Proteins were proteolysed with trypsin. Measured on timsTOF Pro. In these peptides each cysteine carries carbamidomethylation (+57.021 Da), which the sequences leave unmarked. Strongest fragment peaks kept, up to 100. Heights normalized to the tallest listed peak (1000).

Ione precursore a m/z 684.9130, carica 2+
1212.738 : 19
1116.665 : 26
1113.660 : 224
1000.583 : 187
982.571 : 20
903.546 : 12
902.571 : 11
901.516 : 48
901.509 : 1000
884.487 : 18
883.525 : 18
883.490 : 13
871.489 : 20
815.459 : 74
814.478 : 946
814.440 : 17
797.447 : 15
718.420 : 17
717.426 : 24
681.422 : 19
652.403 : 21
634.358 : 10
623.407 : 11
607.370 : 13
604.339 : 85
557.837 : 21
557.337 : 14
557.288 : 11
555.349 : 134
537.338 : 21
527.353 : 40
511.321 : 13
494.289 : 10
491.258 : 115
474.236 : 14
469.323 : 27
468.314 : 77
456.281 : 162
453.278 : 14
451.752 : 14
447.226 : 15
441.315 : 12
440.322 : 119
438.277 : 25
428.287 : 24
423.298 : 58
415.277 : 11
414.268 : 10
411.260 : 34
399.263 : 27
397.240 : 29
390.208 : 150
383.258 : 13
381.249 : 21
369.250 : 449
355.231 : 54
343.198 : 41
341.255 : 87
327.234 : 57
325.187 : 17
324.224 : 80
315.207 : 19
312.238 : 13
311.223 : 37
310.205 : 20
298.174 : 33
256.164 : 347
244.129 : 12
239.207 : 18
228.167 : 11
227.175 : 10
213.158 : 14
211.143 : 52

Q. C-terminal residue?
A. Arginine (R).

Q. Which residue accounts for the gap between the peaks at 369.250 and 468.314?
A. Peak-to-peak difference 99.064; matches valine (V), residue mass 99.068.

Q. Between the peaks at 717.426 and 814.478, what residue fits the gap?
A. Peak-to-peak difference 97.052; matches proline (P), residue mass 97.053.

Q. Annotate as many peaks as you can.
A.
390.208  y4
491.258  y5
604.339  y6
717.426  y7
814.478  y8
901.509  y9
1000.583  y10
1113.660  y11
557.337  y11++
1212.738  y12
256.164  b3
369.250  b4
468.314  b5
555.349  b6
652.403  b7
474.236  y5-NH3
797.447  y8-NH3
883.490  y9-H2O
884.487  y9-NH3
982.571  y10-H2O
537.338  b6-H2O
228.167  a3
341.255  a4
440.322  a5
527.353  a6
211.143  internal PL
213.158  internal VL
227.175  internal LL
298.174  internal SPL
399.263  internal VLVS
411.260  internal SPLL

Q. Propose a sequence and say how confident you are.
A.
1. GVVLVSPLLTSAGR (confident, 99%)